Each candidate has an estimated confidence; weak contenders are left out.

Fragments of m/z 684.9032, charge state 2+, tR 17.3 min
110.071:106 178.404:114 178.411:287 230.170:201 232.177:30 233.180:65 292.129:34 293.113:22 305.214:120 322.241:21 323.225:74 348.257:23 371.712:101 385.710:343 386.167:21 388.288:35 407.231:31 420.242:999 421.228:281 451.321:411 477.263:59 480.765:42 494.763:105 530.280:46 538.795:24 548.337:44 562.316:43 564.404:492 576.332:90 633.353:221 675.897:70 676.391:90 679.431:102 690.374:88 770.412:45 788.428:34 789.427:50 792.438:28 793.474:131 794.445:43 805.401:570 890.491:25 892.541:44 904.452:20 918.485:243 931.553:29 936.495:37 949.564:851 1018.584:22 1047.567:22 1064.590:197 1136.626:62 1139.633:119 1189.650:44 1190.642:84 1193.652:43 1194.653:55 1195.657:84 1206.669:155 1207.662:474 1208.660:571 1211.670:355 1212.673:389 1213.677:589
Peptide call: (+304.21)-N(+0.98)GVNDIK(+304.21) (0.99)
Precursor error: +0.9 ppm | Matched intensity: 44% | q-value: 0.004 | Source protein: cAMP-dependent protein kinase catalytic subunit alpha (PRKACA, P17612) | Organism: Homo sapiens | Residues whose order the peaks leave open: none
Annotated peaks: 420.242 -> b1, 949.564 -> y6, 805.401 -> b5, 564.404 -> y2, 451.321 -> y1, 918.485 -> b6, 793.474 -> y4, 305.214 -> tag ion, 679.431 -> y3, 676.391 -> precursor-NH3 2+, 576.332 -> b3, 690.374 -> b4, 675.897 -> precursor-H2O 2+, 477.263 -> b2, 548.337 -> a3, 892.541 -> y5, 931.553 -> y6-H2O, 890.491 -> a6, 386.167 -> internal-GVND

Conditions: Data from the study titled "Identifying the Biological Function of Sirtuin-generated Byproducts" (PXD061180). Species: Homo sapiens. Recorded for this sample: strain: HCT116; material: cell lysate; extract: soluble fraction after 48-58 °C heat gradient; multiplexed treatments: water control, O-acetyl-ADP-ribose, ADP-ribose, nicotinamide, NAD, AMP (1 mM each). Protein cleavage by trypsin. These are HCD spectra acquired on Orbitrap Fusion Lumos.